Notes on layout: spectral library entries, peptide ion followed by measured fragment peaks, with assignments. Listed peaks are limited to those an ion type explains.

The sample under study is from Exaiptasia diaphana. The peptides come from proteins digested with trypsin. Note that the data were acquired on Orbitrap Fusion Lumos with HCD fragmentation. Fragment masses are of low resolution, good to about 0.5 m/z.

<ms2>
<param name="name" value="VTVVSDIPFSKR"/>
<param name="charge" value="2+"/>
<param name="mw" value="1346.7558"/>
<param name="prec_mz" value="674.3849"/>
<peaks>
  <pt mz="120.12" intensity="48" ion="Imm-F"/>
  <pt mz="173.19" intensity="59" ion="a2"/>
  <pt mz="175.12" intensity="37" ion="y1"/>
  <pt mz="183.13" intensity="58" ion="b2-H2O"/>
  <pt mz="201.21" intensity="67" ion="b2"/>
  <pt mz="282.18" intensity="91" ion="b3-H2O"/>
  <pt mz="300.20" intensity="28" ion="b3"/>
  <pt mz="371.24" intensity="20" ion="a4"/>
  <pt mz="601.26" intensity="23" ion="b6"/>
  <pt mz="634.45" intensity="79" ion="y5"/>
  <pt mz="635.40" intensity="37" ion="y5 iso1"/>
  <pt mz="665.45" intensity="23" ion="parent-H2O 2+"/>
  <pt mz="747.54" intensity="60" ion="y6"/>
  <pt mz="748.48" intensity="32" ion="y6 iso1"/>
  <pt mz="862.57" intensity="26" ion="y7"/>
  <pt mz="949.56" intensity="100" ion="y8"/>
  <pt mz="950.59" intensity="71" ion="y8 iso1"/>
  <pt mz="1048.66" intensity="72" ion="y9"/>
  <pt mz="1147.71" intensity="24" ion="y10"/>
</peaks>
</ms2>
ID confidence: 99%

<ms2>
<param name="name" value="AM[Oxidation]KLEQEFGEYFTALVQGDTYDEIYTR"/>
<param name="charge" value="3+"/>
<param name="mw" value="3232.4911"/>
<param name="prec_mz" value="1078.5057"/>
<peaks>
  <pt mz="120.04" intensity="37" ion="Imm-F"/>
  <pt mz="136.07" intensity="34" ion="Imm-Y"/>
  <pt mz="175.11" intensity="23" ion="y1"/>
  <pt mz="258.20" intensity="19" ion="y2-H2O"/>
  <pt mz="276.22" intensity="22" ion="y2"/>
  <pt mz="439.28" intensity="33" ion="y3"/>
  <pt mz="552.37" intensity="20" ion="y4"/>
  <pt mz="589.30" intensity="19" ion="b5"/>
  <pt mz="681.35" intensity="39" ion="y5"/>
  <pt mz="682.29" intensity="17" ion="y5 iso1"/>
  <pt mz="717.43" intensity="20" ion="b6"/>
  <pt mz="796.48" intensity="39" ion="y6"/>
  <pt mz="797.56" intensity="26" ion="y6 iso1"/>
  <pt mz="822.53" intensity="20" ion="y14 2+ or b14-H2O 2+"/>
  <pt mz="831.64" intensity="16" ion="b14 2+"/>
  <pt mz="959.53" intensity="19" ion="y7"/>
  <pt mz="1060.56" intensity="40" ion="y8"/>
  <pt mz="1162.55" intensity="16" ion="b10-NH3"/>
  <pt mz="1175.53" intensity="23" ion="y9"/>
  <pt mz="1176.53" intensity="21" ion="y9 iso1"/>
  <pt mz="1179.62" intensity="24" ion="b10"/>
  <pt mz="1232.60" intensity="100" ion="y10"/>
  <pt mz="1342.62" intensity="19" ion="b11"/>
  <pt mz="1360.59" intensity="49" ion="y11"/>
  <pt mz="1361.65" intensity="51" ion="y11 iso1"/>
  <pt mz="1459.73" intensity="18" ion="y12"/>
</peaks>
</ms2>
ID confidence: 99%